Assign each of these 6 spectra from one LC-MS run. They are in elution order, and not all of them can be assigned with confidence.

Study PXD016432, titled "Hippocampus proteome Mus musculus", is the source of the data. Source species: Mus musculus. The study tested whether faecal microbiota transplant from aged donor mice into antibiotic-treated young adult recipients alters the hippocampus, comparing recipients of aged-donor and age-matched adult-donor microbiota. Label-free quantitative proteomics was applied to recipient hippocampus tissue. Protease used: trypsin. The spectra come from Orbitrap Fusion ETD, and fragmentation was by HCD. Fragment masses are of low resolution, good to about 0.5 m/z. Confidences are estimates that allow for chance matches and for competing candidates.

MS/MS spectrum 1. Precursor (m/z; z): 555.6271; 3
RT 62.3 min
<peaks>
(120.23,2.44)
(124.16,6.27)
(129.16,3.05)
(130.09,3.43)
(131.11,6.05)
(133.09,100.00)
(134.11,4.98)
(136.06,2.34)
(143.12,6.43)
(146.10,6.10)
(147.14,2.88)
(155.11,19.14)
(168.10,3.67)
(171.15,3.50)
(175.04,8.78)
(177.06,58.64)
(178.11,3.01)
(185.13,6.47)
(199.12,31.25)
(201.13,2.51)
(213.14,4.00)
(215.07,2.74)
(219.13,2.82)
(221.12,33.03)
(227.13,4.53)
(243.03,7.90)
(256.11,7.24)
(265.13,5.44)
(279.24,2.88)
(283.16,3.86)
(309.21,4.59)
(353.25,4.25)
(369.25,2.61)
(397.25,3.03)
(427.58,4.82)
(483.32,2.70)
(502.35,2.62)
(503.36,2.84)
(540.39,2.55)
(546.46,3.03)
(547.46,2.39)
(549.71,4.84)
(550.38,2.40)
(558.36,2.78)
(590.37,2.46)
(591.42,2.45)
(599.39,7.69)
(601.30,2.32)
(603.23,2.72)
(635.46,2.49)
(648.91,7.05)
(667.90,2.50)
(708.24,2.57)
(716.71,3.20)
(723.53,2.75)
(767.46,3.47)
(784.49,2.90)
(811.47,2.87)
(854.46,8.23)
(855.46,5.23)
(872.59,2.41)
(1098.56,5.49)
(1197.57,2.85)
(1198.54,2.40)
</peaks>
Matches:
1. [+43.0058]-VLLVVDEPHTDWAK, 40%
Peak assignments:
* 143.12 = b1
* 201.13 = y2-NH3
* 256.11 = b2
* 369.25 = b3
* 599.39 = y10(2+)
* 648.91 = y11(2+)
* 811.47 = b7
* 854.46 = y7
* 855.46 = y7 isotope
* 1098.56 = y9
* 1197.57 = y10
* 1198.54 = y10 isotope

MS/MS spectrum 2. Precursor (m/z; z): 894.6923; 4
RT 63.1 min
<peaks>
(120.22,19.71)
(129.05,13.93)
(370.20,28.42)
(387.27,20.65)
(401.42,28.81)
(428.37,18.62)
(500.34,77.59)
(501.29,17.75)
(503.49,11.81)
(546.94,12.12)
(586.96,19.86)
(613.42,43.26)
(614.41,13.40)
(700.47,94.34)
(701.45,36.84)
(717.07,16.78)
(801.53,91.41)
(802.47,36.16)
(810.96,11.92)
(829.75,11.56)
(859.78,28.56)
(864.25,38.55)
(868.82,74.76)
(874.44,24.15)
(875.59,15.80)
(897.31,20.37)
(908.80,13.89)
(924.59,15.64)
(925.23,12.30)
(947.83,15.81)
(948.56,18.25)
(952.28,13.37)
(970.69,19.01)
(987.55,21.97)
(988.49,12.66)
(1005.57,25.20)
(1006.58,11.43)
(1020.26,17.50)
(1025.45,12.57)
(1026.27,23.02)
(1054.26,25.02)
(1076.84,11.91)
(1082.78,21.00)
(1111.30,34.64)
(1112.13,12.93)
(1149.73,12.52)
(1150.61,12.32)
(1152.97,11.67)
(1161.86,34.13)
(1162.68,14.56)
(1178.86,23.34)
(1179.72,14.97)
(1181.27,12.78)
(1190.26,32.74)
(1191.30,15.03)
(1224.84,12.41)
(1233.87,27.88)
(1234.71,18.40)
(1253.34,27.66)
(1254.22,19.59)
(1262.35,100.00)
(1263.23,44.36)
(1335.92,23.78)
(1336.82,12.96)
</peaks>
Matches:
1. KLADQC[+57.0215]TGLQGFLVFHSFGGGTGSGFTSLLM[+57.0215]ER, 60%
2. KLADQC[+57.0215]TGLQGFLVFHSFGGGTGSGFTSLLME[+57.0215]R, 10%
Peak assignments, taking the likeliest candidate:
* 120.22 = F immonium
* 428.37 = b4
* 586.96 = b11(2+)
* 717.07 = b13(2+)
* 864.25 = y24(3+)
* 874.44 = b8
* 875.59 = b8 isotope
* 908.80 = b16(2+)
* 924.59 = b27(3+)
* 952.28 = b17(2+)
* 987.55 = b9
* 988.49 = b9 isotope
* 1025.45 = b18(2+)
* 1054.26 = b19(2+)
* 1082.78 = b20(2+)
* 1111.30 = b21(2+)
* 1161.86 = b22(2+)
* 1181.27 = b23-H2O(2+)
* 1190.26 = b23(2+)
* 1224.84 = b24-H2O(2+)
* 1233.87 = b24(2+)
* 1253.34 = b25-H2O(2+)
* 1262.35 = b25(2+)
* 1335.92 = b26(2+)

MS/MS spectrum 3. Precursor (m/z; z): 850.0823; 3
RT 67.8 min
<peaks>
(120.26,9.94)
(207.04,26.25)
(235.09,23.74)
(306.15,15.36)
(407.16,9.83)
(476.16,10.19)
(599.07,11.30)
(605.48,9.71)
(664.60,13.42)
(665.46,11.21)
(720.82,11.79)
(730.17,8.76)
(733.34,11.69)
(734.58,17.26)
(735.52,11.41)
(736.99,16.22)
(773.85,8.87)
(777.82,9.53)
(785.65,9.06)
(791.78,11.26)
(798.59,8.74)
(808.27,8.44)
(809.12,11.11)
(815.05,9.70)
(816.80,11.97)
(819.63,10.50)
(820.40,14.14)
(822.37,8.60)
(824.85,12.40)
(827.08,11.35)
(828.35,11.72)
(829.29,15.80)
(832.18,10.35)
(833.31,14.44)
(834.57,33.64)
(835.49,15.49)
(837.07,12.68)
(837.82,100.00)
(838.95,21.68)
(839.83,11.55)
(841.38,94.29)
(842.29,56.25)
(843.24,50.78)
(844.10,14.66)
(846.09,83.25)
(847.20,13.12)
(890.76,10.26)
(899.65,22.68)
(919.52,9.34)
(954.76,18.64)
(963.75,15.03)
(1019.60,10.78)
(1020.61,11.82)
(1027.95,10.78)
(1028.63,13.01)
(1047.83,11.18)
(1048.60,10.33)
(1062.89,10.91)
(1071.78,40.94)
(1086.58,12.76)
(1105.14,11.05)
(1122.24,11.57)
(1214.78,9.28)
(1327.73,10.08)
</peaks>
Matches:
1. [+43.0058]-DFTSEQIDEILQNHTEIVFAR, 75%
Peak assignments:
* 120.26 = F immonium
* 306.15 = b2
* 407.16 = b3
* 476.16 = b4-H2O
* 605.48 = y5
* 664.60 = y11(2+)
* 720.82 = y12(2+)
* 733.34 = b6-H2O
* 734.58 = y6
* 785.65 = y13(2+)
* 963.75 = y16(2+) or b16-H2O(2+)
* 1027.95 = y17(2+)
* 1071.78 = y18(2+)
* 1086.58 = y9
* 1122.24 = y19(2+)
* 1214.78 = y10
* 1327.73 = y11

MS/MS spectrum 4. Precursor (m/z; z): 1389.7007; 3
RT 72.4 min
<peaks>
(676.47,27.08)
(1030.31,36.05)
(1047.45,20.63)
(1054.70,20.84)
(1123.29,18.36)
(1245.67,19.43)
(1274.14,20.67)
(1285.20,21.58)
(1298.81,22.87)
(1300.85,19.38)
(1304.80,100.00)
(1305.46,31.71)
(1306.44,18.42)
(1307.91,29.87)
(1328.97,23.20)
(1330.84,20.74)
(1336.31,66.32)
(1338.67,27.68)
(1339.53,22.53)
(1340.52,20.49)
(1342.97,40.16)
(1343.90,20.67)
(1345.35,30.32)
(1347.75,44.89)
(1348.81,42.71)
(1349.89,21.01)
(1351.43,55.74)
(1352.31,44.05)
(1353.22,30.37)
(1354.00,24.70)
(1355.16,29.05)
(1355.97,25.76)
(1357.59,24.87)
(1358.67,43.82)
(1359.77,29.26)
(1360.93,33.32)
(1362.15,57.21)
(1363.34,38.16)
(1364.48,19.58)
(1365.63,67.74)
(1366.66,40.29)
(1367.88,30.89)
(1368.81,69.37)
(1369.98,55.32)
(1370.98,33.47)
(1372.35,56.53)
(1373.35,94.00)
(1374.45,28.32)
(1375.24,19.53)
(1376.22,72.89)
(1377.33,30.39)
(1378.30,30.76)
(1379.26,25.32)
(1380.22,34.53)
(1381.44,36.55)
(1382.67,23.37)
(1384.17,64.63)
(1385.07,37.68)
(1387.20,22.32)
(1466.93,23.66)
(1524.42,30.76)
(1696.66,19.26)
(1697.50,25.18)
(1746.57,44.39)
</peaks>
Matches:
1. AALPSHVVTMLDNFPTNLHPMSQLSAAITALN[+0.9840]SESNFAR, 25%
2. AALPSHVVTMLDNFPTNLHPMSQLSAAITALNSESN[+0.9840]FAR, 20%
3. AALPSHVVTMLDNFPTN[+0.9840]LHPMSQLSAAITALNSESNFAR, 10%
4. AALPSHVVTMLDNFPTNLHPMSQLSAAITALNSESNFAR selected as M+1, 10%
Peak assignments, taking the likeliest candidate:
* 676.47 = b7
* 1030.31 = b19(2+)
* 1304.80 = y36(3+)
* 1336.31 = y25(2+)
* 1387.20 = b26(2+)
* 1466.93 = y27(2+)
* 1524.42 = y28(2+)
* 1696.66 = y31(2+)
* 1746.57 = y32(2+)

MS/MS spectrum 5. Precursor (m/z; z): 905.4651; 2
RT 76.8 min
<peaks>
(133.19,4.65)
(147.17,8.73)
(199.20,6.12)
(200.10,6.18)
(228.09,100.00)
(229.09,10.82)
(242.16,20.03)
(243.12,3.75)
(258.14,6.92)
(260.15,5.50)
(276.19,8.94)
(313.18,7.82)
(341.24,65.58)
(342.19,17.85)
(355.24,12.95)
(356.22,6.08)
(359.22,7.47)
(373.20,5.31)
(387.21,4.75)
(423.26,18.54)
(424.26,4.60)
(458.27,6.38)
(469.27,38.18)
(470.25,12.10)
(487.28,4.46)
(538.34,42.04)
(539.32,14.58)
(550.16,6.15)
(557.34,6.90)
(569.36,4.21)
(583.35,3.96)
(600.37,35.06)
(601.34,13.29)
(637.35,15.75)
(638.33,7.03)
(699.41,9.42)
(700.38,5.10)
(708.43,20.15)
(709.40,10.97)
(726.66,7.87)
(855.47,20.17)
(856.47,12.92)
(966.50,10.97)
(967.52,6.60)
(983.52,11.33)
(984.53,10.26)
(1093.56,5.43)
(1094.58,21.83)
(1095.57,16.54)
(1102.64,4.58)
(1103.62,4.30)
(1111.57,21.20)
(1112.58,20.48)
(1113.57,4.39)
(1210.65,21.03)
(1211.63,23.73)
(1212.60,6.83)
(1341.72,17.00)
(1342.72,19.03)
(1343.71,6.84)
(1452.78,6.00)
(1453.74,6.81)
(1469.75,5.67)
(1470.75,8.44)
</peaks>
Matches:
1. [+43.0058]-ALLQMVQQFAVDFEK, 90%
Molecular formula: C82H128N20O24S
Peak assignments:
* 147.17 = y1
* 200.10 = a2
* 228.09 = b2
* 258.14 = y2-H2O
* 276.19 = y2
* 313.18 = a3
* 341.24 = b3
* 423.26 = y3
* 424.26 = y3 isotope
* 469.27 = b4
* 470.25 = b4 isotope
* 538.34 = y4
* 539.32 = y4 isotope
* 583.35 = b5-NH3
* 600.37 = b5
* 601.34 = b5 isotope
* 637.35 = y5
* 638.33 = y5 isotope
* 699.41 = b6
* 700.38 = b6 isotope
* 708.43 = y6
* 709.40 = y6 isotope
* 855.47 = y7
* 856.47 = y7 isotope
* 966.50 = y8-NH3
* 967.52 = y8-NH3 isotope
* 983.52 = y8
* 1093.56 = y9-H2O
* 1094.58 = y9-NH3
* 1095.57 = y9-NH3 isotope
* 1102.64 = b9
* 1111.57 = y9
* 1210.65 = y10
* 1341.72 = y11
* 1452.78 = y12-NH3
* 1453.74 = y12-NH3 isotope
* 1469.75 = y12

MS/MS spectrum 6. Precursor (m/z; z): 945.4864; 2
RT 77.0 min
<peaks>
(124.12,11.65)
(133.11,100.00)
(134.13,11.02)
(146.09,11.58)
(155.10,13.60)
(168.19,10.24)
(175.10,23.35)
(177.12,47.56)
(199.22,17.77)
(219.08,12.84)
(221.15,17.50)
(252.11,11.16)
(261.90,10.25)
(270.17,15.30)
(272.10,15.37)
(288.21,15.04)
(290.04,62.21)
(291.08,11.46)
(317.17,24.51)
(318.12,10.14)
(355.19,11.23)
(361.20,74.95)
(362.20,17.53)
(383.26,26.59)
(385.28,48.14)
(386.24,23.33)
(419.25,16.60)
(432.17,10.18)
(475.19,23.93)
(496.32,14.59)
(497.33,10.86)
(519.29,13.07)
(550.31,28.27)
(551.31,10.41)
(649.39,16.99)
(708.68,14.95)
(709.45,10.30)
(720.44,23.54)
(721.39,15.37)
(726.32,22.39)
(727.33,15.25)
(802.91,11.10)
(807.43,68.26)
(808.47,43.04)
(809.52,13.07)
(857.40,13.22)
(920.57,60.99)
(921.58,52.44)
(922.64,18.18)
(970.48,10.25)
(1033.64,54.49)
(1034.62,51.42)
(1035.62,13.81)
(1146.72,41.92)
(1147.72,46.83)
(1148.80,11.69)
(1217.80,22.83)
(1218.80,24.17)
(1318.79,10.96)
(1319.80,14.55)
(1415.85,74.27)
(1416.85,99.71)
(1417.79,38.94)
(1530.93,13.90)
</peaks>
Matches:
1. [+43.0058]-DMANPTALLLSAVMMLR, 70%
Peak assignments:
* 175.10 = y1
* 270.17 = y2-H2O
* 272.10 = b2-H2O
* 288.21 = y2
* 290.04 = b2
* 361.20 = b3
* 362.20 = b3 isotope
* 419.25 = y3
* 475.19 = b4
* 550.31 = y4
* 551.31 = y4 isotope
* 649.39 = y5
* 708.68 = y13(2+)
* 720.44 = y6
* 726.32 = b7-H2O
* 807.43 = y7
* 808.47 = y7 isotope
* 857.40 = b8
* 920.57 = y8
* 970.48 = b9
* 1033.64 = y9
* 1146.72 = y10
* 1217.80 = y11
* 1318.79 = y12
* 1415.85 = y13